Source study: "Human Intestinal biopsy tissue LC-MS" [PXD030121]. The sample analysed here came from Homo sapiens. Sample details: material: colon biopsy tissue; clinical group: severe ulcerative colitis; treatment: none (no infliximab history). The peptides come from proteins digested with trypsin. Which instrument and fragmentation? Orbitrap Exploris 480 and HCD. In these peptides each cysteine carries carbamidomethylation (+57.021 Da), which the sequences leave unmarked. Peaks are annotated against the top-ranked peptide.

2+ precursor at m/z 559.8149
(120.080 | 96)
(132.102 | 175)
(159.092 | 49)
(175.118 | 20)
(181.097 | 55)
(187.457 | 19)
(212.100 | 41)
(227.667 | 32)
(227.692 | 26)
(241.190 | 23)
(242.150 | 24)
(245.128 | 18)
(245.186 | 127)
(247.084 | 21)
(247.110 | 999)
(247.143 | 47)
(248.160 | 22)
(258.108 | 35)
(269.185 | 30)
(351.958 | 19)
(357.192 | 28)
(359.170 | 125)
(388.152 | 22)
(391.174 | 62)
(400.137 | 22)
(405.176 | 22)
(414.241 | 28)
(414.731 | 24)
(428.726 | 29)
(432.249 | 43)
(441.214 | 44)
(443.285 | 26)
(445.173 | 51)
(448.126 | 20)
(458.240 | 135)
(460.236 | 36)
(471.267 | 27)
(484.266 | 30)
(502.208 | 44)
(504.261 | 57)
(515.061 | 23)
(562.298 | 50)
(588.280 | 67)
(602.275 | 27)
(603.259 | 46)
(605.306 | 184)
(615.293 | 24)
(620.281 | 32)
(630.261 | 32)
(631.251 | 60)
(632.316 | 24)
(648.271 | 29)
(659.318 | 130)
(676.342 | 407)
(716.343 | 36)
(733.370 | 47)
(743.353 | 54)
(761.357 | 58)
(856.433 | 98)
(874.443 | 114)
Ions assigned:
* 132.102 = y1
* 245.186 = y2
* 443.285 = y4
* 212.100 = b2
* 359.170 = b3
* 458.240 = b4
* 605.306 = b5
* 676.342 = b6
* 874.443 = b8
* 441.214 = b4-NH3
* 588.280 = b5-NH3
* 659.318 = b6-NH3
* 856.433 = b8-H2O
* 245.128 = int. PF
* 247.143 = int. FV
* 562.298 = int. PFVFA
* 120.080 = F immonium
Best hit: NPFVFAPTLL, probability 99%
Formula: C56H83N11O13
Calculated mass: 1117.6172 Da
Bonds covered: 7 of 9
Protein match: Afamin (AFM, P43652)
Protein's organism: Homo sapiens
Observed mass: 1117.615 Da